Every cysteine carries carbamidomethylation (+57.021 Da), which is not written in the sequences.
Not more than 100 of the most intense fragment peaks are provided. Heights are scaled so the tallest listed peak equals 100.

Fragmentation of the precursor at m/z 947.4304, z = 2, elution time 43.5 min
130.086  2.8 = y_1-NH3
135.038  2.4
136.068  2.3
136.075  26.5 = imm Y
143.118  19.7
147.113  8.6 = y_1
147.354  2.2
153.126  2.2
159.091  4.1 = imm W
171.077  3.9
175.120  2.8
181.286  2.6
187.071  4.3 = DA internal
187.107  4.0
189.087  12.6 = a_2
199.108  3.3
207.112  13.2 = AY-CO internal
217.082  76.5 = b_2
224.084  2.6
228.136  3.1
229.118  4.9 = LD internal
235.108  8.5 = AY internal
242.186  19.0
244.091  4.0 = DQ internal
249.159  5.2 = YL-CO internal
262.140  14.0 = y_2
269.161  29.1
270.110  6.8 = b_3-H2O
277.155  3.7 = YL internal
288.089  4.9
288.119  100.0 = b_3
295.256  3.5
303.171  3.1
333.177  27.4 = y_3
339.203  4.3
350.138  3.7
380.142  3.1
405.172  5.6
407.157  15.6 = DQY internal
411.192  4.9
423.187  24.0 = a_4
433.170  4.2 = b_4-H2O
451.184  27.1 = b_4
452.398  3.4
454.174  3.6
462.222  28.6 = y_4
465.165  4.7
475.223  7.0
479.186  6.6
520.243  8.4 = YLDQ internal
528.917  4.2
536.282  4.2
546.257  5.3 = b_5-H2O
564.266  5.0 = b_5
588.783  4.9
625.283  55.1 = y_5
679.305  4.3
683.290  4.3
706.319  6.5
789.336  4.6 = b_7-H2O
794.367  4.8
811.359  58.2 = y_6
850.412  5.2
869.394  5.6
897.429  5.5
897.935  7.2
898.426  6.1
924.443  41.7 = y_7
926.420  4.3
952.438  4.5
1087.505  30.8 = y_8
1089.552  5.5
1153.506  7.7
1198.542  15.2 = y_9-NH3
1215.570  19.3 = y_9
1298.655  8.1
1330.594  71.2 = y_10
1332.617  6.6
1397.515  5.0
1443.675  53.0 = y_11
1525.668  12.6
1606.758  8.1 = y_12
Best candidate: TDAYLDQYLWYEADK, probability 99%
Mods: none | Elemental formula: C88H120N18O29 | Monoisotopic mass: 1892.8469 Da | Share of listed intensity explained: 74% | From protein: Pre-mRNA-processing-splicing factor 8 (PRPF8, Q6P2Q9) | Residues: 918-932 | Organism: Homo sapiens | Order not fixed by the main ion series: T1-D2

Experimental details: Taxon: Homo sapiens. Deep proteome profiling of two hepatocellular carcinoma cell lines, Hep3B and MHCC97H, for the Chinese Human Proteome Project covering chromosomes 1, 8 and 20. Each cell line lysate was digested and separated into 24 fractions, and each was analysed in two technical replicates. Recorded for this sample: run type: fraction series; strain: Hep3B; material: cells; health: hepatocellular carcinoma; method: Q Exactive, data-dependent LC-MS/MS; fraction: fraction 2. Fragmentation | HCD.